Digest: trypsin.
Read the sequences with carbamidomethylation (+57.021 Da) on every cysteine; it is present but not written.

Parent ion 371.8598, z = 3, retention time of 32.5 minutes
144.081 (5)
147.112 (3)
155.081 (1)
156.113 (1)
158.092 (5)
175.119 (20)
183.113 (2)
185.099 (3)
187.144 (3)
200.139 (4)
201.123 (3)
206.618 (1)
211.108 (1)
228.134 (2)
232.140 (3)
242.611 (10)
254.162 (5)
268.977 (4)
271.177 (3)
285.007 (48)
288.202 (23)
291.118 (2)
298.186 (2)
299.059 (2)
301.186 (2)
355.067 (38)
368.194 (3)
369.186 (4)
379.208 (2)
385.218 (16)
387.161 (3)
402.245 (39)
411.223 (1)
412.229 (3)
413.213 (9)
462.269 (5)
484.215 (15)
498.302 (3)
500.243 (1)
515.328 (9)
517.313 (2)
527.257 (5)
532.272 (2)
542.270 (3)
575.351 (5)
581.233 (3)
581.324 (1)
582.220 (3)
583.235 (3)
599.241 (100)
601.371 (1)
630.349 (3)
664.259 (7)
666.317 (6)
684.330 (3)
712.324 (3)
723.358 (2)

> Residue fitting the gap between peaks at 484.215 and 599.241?
That is a gap of 115.026, so it matches aspartate (D) (residue mass 115.027).

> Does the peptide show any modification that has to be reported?
No reportable modification.

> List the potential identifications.
PRDDDLNLR
Est. probability: 0.99

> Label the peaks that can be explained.
599.241 is b5, 402.245 is y3, 288.202 is y2, 175.119 is y1, 385.218 is y3-NH3, 484.215 is b4, 242.611 is b4++, 515.328 is y4, 254.162 is b2, 158.092 is y1-NH3, 369.186 is b3, 200.139 is int. LN-CO, 684.330 is a6, 581.233 is b5-H2O, 712.324 is b6, 630.349 is y5, 498.302 is y4-NH3, 185.099 is b3++, 271.177 is y2-NH3, 387.161 is int. RDD, 582.220 is b5-NH3, 291.118 is b5-H2O++, 228.134 is int. LN, 500.243 is y8-NH3++

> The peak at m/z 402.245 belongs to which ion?
m/z 402.245 is labelled y3, which refers to the last 3 residues (NLR), charge 1+.

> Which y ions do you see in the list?
y1, y2, y3, y4 and y5.

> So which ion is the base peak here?
At m/z 599.241 the ion is b5, which denotes the first 5 residues (PRDDD), charge 1+.

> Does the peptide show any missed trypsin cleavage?
1 skipped, after R2.